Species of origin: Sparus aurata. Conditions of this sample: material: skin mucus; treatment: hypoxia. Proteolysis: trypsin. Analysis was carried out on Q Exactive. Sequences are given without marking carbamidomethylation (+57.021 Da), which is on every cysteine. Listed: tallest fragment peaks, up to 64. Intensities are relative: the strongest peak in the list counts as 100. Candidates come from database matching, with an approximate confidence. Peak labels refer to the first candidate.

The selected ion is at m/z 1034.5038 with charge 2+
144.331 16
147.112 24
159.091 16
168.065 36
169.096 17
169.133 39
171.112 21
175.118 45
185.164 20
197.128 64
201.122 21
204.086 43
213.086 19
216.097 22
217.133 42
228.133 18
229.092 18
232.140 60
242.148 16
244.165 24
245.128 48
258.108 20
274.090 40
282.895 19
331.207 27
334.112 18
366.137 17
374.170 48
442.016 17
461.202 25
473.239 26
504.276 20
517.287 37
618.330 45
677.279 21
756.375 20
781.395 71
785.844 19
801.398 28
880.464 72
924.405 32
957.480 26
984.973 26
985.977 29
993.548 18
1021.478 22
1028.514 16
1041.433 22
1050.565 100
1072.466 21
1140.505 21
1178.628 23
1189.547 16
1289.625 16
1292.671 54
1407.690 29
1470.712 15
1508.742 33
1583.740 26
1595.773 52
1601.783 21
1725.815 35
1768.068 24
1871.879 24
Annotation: 175.118 [y1 +R], 232.140 [y2 +G], 331.207 [y3 +V], 517.287 [y4 +W], 618.330 [y5 +T], 781.395 [y6 +Y], 880.464 [y7 +V], 993.548 [y8 +I], 1050.565 [y9 +G], 1178.628 [y10 +Q], 1292.671 [y11 +N], 1407.690 [y12 +D], 1508.742 [y13 +T], 1595.773 [y14 +S], 1871.879 [y16 +FE], 984.973 [y17++ +P], 197.128 [b2 +VP], 473.239 [b4 +FE], 169.133 [a2], 171.112 [internal GI], 217.133 [internal PF-CO], 245.128 [internal PF], 374.170 [internal PFE], 461.202 [internal PFES], 677.279 [internal PFESTD], 159.091 [W immonium]
Ranking: {"VPFESTDNQGIVYTWVGR": "90%"}
Modifications: none | Matched intensity: 56% | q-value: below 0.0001 | Species: Sparus aurata | Neutral mass: 2066.993 Da | Order not shown by the fragments: F3-E4